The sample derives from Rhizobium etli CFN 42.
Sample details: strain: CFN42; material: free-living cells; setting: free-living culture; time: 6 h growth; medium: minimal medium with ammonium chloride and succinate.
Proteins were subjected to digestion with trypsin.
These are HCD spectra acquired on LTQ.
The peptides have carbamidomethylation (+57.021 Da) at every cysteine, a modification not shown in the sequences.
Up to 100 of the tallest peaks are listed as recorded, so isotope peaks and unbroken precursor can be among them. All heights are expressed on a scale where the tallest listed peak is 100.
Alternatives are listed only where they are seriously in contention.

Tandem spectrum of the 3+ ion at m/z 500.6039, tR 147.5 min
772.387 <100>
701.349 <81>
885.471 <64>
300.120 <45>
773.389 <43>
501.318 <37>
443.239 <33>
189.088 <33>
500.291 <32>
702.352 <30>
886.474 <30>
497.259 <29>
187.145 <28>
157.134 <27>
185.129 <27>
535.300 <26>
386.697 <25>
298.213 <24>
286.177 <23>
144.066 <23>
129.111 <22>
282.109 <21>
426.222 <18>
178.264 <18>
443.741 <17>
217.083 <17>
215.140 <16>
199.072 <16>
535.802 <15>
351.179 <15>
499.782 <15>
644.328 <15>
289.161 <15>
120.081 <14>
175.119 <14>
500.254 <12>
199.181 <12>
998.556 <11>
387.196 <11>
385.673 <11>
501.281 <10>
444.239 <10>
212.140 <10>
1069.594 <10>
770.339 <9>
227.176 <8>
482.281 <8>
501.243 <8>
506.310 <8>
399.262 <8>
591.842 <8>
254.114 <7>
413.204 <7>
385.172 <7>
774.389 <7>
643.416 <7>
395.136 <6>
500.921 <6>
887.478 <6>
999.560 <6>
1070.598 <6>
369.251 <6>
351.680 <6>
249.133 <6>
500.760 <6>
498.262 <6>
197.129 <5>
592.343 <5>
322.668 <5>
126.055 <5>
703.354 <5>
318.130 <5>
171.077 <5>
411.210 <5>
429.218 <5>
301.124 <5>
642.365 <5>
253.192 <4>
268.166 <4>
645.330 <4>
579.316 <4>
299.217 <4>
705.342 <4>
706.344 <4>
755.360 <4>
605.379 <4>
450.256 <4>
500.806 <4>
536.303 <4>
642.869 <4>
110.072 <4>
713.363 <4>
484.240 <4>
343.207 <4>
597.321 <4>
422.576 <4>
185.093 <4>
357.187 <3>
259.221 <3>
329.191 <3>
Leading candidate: DTTLAILAGFAHNR [0.99]
Mods: none
Cleavages seen: 12 of 13
Source protein: Cobaltochelatase subunit CobS (cobS-1, A0A7W6ZGC7)
Taxon: Rhizobium etli
Neutral mass: 1498.790 Da
Residues whose order the peaks leave open: D1-T2
Fragment annotation: 110.072 immonium H, 120.081 immonium F, 157.134 internal LA-CO, 175.119 y1, 185.129 internal LA, 187.145 internal TL-CO, 189.088 a2, 197.129 internal TL-H2O, 199.072 b2-H2O, 199.181 internal IL-CO, 215.140 internal TL, 217.083 b2, 227.176 internal IL, 249.133 y4 2+, 268.166 internal TLA-H2O, 286.177 internal TLA, 289.161 y2, 298.213 internal LAI, 299.217 internal LAI isotope, 300.120 b3-H2O, 301.124 b3-H2O isotope, 318.130 b3, 322.668 y5 2+, 351.179 y6 2+, 351.680 y6 2+ isotope, 369.251 internal AILA, 386.697 y7 2+, 387.196 y7 2+ isotope, 399.262 internal TLAI, 413.204 b4-H2O, 426.222 y3, 443.239 y8 2+, 443.741 y8 2+ isotope, 444.239 y8 2+ 2nd isotope, 484.240 b5-H2O, 497.259 y4, 498.262 y4 isotope, 535.300 y10 2+, 535.802 y10 2+ isotope, 536.303 y10 2+ 2nd isotope, 591.842 y11 2+, 592.343 y11 2+ isotope, 597.321 b6-H2O, 642.365 y12 2+, 642.869 y12 2+ isotope, 644.328 y5, 645.330 y5 isotope, 701.349 y6, 702.352 y6 isotope, 703.354 y6 2nd isotope, 755.360 y7-NH3, 772.387 y7, 773.389 y7 isotope, 774.389 y7 2nd isotope, 885.471 y8, 886.474 y8 isotope, 887.478 y8 2nd isotope, 998.556 y9, 999.560 y9 isotope, 1069.594 y10, 1070.598 y10 isotope